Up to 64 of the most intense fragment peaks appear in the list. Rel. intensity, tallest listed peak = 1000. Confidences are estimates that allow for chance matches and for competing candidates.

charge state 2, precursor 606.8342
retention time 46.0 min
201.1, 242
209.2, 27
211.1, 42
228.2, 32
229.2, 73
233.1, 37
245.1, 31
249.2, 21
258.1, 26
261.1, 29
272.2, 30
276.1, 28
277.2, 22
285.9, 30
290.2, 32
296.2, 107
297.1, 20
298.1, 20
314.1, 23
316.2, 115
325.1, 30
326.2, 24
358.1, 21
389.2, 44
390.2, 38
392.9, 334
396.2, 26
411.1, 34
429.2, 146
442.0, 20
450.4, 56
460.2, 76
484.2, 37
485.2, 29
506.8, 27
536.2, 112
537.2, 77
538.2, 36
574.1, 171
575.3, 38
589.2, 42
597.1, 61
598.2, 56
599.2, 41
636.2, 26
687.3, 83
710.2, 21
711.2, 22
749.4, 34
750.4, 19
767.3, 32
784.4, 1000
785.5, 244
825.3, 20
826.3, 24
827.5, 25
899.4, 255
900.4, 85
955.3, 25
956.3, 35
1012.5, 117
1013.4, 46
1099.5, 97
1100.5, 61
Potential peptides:
- LSLDPLNAVDR (prob. 0.99)
Molecular formula: C52H89N15O18
Mass error: +2.3 ppm
Share of listed intensity explained: 69%
Bond coverage: 9 of 10
Source protein: Putative DNA-3-methyladenine glycosylase YfjP (yfjP, O31544)
Species: Bacillus subtilis
Measured neutral mass: 1211.654 Da
Stretches of unproven order: D10-R11
Identified fragments:
784.4 → y7
392.9 → y7^2
899.4 → y8
785.5 → y7 iso1
201.1 → b2
574.1 → y5
429.2 → b4
1012.5 → y9
296.2 → b3-H2O
1099.5 → y10
900.4 → y8 iso1
687.3 → y6
460.2 → y4
1100.5 → y10 iso1
1013.4 → y9 iso1
389.2 → y3
575.3 → y5 iso1
411.1 → b4-H2O
290.2 → y2
767.3 → y7-NH3
272.2 → y2-H2O
506.8 → y9^2
314.1 → b3

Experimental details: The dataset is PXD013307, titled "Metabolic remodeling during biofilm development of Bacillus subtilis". Sample: Bacillus subtilis subsp. subtilis NCIB 3610 = ATCC 6051 = DSM 10. Recorded for this sample: strain: NCIB 3610; material: pellicle biofilm cells; time: 28 h. The digest was prepared with trypsin. Peptide fragmentation: HCD. Fragment m/z values are accurate only to about 0.5.